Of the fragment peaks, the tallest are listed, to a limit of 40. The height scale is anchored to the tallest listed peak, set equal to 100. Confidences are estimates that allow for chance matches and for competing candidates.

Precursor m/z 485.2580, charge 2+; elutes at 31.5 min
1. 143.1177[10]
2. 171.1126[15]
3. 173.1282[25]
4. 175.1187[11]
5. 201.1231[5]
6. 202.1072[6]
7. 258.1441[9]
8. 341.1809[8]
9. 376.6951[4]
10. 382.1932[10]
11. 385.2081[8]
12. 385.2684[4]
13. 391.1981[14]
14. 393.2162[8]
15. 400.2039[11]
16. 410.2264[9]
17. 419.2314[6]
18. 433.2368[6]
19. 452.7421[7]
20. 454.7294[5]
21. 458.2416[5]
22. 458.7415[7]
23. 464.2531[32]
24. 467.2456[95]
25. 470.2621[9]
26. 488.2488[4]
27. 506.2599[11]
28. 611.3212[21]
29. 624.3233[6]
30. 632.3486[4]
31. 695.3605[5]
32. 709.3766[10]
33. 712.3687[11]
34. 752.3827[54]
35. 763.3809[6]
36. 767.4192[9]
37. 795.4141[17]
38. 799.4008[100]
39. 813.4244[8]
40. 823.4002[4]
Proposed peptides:
1. AVSTFAM[Oxidation]VK 0.99
Share of listed intensity explained: 43%; Bond coverage: 6 of 8; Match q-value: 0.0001; From protein: 7-dehydrocholesterol reductase (DHCR7, Q9UBM7); Observed mass: 968.501 Da; Order not fixed by the main ion series: A1-V2, M7-V8
Assignments: 143.1177 (a2); 171.1126 (b2); 258.1441 (b3); 341.1809 (b4-18); 391.1981 (y7-18^2+); 393.2162 (y3); 400.2039 (y7^2+); 464.2531 (y4); 488.2488 (b5-18); 506.2599 (b5); 611.3212 (y5); 712.3687 (y6); 799.4008 (y7); 823.4002 (b8)

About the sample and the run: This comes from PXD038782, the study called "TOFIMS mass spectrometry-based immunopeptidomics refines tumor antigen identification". Species of origin: Homo sapiens. Sample conditions: extract: HLA ligand immunoaffinity purification; method: Orbitrap Fusion Lumos DDA. The peptides went into the measurement without being digested by a protease. Fragmentation was carried out by CID.